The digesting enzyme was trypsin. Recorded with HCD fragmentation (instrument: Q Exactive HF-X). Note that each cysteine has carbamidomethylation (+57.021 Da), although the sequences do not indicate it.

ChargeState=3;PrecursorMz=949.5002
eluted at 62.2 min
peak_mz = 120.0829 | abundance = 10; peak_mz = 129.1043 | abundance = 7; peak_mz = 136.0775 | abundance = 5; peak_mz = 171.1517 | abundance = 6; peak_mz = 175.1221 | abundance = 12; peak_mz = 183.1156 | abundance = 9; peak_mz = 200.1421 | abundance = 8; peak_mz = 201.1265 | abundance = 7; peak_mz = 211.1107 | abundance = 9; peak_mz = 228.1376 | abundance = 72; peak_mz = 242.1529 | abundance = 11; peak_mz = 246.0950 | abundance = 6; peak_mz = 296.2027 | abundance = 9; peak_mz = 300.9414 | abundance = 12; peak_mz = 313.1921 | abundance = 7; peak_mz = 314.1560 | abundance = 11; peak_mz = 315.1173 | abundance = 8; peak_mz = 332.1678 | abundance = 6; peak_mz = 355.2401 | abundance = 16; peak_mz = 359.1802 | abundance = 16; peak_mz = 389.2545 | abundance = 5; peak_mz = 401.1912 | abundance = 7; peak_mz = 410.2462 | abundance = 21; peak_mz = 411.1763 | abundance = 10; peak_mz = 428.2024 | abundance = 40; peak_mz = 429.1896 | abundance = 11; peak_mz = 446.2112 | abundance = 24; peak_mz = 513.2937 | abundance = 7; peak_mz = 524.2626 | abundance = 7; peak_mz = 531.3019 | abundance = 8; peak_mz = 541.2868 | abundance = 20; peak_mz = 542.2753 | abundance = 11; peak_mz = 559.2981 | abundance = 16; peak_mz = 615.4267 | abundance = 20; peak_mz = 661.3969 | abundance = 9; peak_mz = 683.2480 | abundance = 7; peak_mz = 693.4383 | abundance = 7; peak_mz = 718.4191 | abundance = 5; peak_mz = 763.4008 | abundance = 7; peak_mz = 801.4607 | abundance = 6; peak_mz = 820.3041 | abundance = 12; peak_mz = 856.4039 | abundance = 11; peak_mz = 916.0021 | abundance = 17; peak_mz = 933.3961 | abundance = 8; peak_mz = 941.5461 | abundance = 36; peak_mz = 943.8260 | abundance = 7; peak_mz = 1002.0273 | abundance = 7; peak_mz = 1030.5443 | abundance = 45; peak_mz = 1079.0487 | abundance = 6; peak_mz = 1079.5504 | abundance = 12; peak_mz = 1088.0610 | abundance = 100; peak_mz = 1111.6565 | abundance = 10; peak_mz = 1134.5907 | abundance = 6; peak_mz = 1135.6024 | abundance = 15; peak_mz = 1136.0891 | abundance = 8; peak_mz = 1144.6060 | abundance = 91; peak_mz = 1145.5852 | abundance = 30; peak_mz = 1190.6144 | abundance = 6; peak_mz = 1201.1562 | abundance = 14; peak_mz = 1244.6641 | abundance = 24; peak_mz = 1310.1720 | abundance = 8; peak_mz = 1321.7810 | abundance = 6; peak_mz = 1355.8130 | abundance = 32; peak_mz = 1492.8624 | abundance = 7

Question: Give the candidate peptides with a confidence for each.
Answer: LNMSIIN(deam)GGDGSGHHPSQSLLDLLTIR
Estimated confidence: secure, 99%

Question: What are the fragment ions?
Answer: 175.1221 is y1; 183.1156 is internal SI-18; 200.1421 is a2; 201.1265 is internal SI; 211.1107 is b2-17; 228.1376 is b2; 246.0950 is internal NM; 314.1560 is internal MSI-18; 332.1678 is internal MSI; 359.1802 is b3; 389.2545 is y3; 428.2024 is b4-18; 429.1896 is b4-17; 446.2112 is b4; 531.3019 is a5; 541.2868 is b5-18; 542.2753 is b5-17; 559.2981 is b5; 615.4267 is y5; 916.0021 is y17^2+; 943.8260 is precursor-17^3+; 1002.0273 is y19^2+; 1030.5443 is y20^2+; 1079.0487 is y21-18^2+; 1079.5504 is y21-17^2+; 1088.0610 is y21^2+; 1135.6024 is y22-18^2+; 1136.0891 is y22-17^2+; 1144.6060 is y22^2+; 1201.1562 is y23^2+; 1244.6641 is y24^2+; 1310.1720 is y25^2+; 1355.8130 is y12; 1492.8624 is y13

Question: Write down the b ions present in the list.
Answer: b2, b3, b4 and b5.

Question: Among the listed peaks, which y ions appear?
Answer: y1, y3, y5, y12, y13, y17, y19, y20, y21, y22, y23, y24 and y25.

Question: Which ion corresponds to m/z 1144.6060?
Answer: It is y22^2+ at m/z 1144.6060: the last 22 residues (INGGDGSGHHPSQSLLDLLTIR), charge 2+.

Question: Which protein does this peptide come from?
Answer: Aspartate carbamoyltransferase (pyrB, A0A1D2LD53, Brochothrix thermosphacta), residues 112 to 138.